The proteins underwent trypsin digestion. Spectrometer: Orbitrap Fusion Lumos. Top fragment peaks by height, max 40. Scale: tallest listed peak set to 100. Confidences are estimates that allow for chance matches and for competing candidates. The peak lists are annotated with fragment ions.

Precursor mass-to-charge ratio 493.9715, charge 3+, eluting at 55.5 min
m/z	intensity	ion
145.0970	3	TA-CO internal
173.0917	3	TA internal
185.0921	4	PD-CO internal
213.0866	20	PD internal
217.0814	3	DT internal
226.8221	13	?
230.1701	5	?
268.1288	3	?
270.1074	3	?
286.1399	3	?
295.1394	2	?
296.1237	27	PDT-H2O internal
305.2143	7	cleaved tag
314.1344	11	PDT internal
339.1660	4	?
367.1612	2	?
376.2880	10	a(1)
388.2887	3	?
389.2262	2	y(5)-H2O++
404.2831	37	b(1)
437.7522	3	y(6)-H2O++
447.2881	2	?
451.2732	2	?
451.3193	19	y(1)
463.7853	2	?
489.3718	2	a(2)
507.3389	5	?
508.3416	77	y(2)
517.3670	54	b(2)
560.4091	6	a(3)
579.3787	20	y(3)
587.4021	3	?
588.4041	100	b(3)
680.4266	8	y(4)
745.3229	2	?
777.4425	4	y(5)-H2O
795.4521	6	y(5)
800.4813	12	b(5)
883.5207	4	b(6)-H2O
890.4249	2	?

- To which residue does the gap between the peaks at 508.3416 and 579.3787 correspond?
  A gap of 71.0371 fits alanine (A), residue mass 71.0371.

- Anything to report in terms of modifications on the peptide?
  Yes, it bears a TMTpro tag on the N-terminus and a TMTpro tag on K9.

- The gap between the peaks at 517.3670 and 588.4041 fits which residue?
  The two peaks differ by 71.0371; this matches alanine (A), residue mass 71.0371.

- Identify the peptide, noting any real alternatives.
  #1 [+304.2071]-VLAPDTAGK[+304.2071] - confident

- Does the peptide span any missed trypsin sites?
  None present.

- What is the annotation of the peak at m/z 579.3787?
  You are looking at y(3) at m/z 579.3787, which corresponds to the last 3 residues (AGK), charge 1+.

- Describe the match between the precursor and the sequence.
  The calculated value is m/z 493.9724, and the resulting error is -1.8 ppm.

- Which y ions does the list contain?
  y1, y2, y3, y4 and y5.